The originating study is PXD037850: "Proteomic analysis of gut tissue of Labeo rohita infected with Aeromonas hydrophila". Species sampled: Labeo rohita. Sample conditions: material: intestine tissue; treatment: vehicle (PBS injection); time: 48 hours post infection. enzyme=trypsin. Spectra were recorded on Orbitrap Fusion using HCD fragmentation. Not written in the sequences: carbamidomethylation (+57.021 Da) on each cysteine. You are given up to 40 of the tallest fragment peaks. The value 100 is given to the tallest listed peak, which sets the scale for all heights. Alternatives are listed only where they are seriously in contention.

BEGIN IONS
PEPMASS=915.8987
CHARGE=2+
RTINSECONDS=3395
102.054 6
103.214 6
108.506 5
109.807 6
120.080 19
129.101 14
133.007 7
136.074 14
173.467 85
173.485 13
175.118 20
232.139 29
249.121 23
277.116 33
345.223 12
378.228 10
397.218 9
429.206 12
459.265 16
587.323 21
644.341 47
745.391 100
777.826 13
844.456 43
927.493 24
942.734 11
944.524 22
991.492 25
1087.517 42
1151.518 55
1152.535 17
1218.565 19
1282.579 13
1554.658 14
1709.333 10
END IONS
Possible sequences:
- FETGNMCM[Oxidation]VTGGANLGR | near certain, 99%
Mods: oxidation on M8 | Precursor mass error: -1.7 ppm | Cleavages seen: 11 of 16 | Source protein: 40S ribosomal protein S4 (ROHU_004524, A0A498NLU9) | Protein positions: 175-191 | Taxon: Labeo rohita | Measured neutral mass: 1829.783 Da | Order taken from the database: F1-E2, T3-M6, G12-A13
Annotated peaks:
imm E: 102.054
imm F: 120.080
y1: 175.118
y2: 232.139
a2: 249.121
b2: 277.116
y3: 345.223
y4: 459.265
y6: 587.323
y7: 644.341
y8: 745.391
y9: 844.456
y10-CH4SO: 927.493
y10: 991.492
y11-CH4SO: 1087.517
y11: 1151.518
y12-CH4SO: 1218.565
y15: 1554.658